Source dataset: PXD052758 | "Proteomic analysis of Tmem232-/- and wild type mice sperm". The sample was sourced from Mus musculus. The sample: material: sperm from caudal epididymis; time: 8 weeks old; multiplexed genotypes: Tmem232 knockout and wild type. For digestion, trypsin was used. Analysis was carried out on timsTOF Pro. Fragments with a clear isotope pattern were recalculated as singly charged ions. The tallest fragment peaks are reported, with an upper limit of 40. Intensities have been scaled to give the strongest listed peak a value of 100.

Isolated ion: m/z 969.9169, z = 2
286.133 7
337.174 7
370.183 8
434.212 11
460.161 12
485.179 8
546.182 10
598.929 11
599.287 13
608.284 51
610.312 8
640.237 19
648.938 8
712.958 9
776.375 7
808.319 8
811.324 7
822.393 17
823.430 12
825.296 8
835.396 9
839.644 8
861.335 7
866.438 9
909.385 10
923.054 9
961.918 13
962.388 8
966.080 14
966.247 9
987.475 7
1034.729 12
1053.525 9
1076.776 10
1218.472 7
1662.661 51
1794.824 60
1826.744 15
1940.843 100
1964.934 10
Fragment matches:
y3 +C[Carbamidomethyl]VR 434.212
y5 +SS 608.284
y7 +TI 822.393
y14 1662.661
b7 825.296
b10 +EYT 1218.472
Interpretation: IYC[Carbamidomethyl]SDGEEYTISSC[Carbamidomethyl]VR 0.90
Modifications: carbamidomethylation on C3 and carbamidomethylation on C14; Molecular formula: C80H123N21O31S2; Error: +2.9 ppm; Matched intensity: 23%; Bond coverage: 6 of 15; Taxon: Mus musculus